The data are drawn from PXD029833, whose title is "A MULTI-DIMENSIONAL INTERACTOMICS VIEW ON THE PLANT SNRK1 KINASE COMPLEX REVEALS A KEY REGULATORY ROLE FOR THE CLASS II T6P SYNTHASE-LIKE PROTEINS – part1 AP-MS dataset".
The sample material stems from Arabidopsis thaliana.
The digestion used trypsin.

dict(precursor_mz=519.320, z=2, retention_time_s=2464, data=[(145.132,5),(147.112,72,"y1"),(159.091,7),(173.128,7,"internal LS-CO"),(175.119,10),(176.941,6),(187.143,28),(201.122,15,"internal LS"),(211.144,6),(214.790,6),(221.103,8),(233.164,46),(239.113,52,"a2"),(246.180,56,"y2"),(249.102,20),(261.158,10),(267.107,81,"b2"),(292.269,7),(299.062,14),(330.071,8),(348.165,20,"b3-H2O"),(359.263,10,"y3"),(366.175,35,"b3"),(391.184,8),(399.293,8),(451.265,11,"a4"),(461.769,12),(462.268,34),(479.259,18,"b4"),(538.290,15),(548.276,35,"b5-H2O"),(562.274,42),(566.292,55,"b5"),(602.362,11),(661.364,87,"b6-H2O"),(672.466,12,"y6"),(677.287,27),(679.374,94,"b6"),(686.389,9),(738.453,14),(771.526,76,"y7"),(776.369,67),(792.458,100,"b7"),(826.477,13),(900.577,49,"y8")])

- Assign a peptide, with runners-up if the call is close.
  HEVLSLLVK
Probability correct: 0.99

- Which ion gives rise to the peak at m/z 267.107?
  The peak at m/z 267.107 is the ion b2, which here means the first 2 residues (HE), charge 1+.

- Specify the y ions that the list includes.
  y1, y2, y3, y6, y7 and y8.

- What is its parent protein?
  26S proteasome non-ATPase regulatory subunit 1 homolog A (RPN2A, O48844), residues 199 to 207 (shared; other genes: 2).

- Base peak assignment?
  The signal at m/z 792.458 corresponds to b7, namely the first 7 residues (HEVLSLL), charge 1+.